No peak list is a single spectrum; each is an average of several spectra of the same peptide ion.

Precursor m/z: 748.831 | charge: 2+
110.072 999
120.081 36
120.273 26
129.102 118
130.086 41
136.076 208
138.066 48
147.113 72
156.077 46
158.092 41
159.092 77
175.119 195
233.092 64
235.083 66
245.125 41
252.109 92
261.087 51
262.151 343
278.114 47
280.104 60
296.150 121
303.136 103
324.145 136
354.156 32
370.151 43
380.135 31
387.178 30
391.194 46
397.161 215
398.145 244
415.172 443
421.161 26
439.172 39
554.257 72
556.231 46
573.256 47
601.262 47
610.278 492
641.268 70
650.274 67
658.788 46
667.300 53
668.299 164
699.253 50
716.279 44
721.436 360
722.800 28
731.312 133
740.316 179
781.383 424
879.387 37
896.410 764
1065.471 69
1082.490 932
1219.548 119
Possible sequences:
  YNHWDLNYESR (prob. 0.99)
Calculated mass: 1495.6480 Da
Backbone bonds with an ion: 10 of 10
Ion assignments: 110.072 is imm H | 136.076 is imm Y | 158.092 is y1-17 | 159.092 is imm W | 175.119 is y1 | 245.125 is y2-17 | 252.109 is NH internal | 261.087 is b2-17 | 262.151 is y2 | 278.114 is b2 | 296.150 is HW-28 internal | 324.145 is HW internal | 387.178 is a3 | 391.194 is y3 | 397.161 is b3-18 | 398.145 is b3-17 | 415.172 is b3 | 439.172 is HWD internal | 554.257 is y4 | 610.278 is y9(2+) | 658.788 is y10-17(2+) | 667.300 is y10(2+) | 668.299 is y5 | 699.253 is b5-17 | 716.279 is b5 | 740.316 is parent-17(2+) | 781.383 is y6 | 879.387 is y7-17 | 896.410 is y7 | 1065.471 is y8-17 | 1082.490 is y8 | 1219.548 is y9

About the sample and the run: The biological source of the sample is Escherichia coli. Method used for fragmentation: HCD.